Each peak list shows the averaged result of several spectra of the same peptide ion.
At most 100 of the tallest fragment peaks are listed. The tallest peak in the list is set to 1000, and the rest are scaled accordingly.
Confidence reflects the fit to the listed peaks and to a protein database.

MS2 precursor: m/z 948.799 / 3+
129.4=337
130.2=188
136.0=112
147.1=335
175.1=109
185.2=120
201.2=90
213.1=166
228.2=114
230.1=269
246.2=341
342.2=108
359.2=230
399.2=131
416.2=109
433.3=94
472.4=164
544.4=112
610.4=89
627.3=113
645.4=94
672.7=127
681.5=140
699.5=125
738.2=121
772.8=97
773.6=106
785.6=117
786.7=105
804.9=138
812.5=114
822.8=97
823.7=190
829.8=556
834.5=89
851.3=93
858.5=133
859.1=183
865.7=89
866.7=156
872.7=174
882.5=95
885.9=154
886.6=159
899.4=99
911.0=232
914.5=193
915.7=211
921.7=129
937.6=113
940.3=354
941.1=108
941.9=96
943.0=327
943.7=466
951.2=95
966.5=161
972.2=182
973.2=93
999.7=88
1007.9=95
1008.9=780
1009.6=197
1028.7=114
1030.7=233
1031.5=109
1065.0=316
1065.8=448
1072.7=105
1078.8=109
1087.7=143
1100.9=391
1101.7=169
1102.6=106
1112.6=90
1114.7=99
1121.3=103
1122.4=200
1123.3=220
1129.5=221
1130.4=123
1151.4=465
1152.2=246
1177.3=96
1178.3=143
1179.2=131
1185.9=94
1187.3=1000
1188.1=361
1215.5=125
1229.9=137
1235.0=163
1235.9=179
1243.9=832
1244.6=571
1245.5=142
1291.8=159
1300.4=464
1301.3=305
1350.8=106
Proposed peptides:
1. DNEGQTALHYAAVC(cam)EREDIAELLVK	very strong
Chemical formula: C121H194N34O43S | Monoisotopic mass: 2843.3760 Da | Explained intensity: 42% | Backbone bonds with an ion: 14 of 24
What each peak is: 136.0 imm Y, 147.1 y1+, 228.2 y2-H2O+, 230.1 b2+, 246.2 y2+, 359.2 y3+, 416.2 b4+, 472.4 y4+, 738.2 y12++, 785.6 y7+, 829.8 y22+++ or b22+++, 858.5 y15++, 940.3 y16++, 943.0 prec-H2O+++, 966.5 b9+, 1008.9 y17++, 1030.7 b18++, 1065.0 y18++, 1100.9 y19++, 1129.5 b10+, 1130.4 b10+ isotope, 1151.4 y20++, 1187.3 b21++, 1243.9 y22++ or b22++, 1300.4 b23++

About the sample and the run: Taxonomy: Zea mays. Method used for fragmentation: HCD. Fragment tolerance: 0.5 m/z.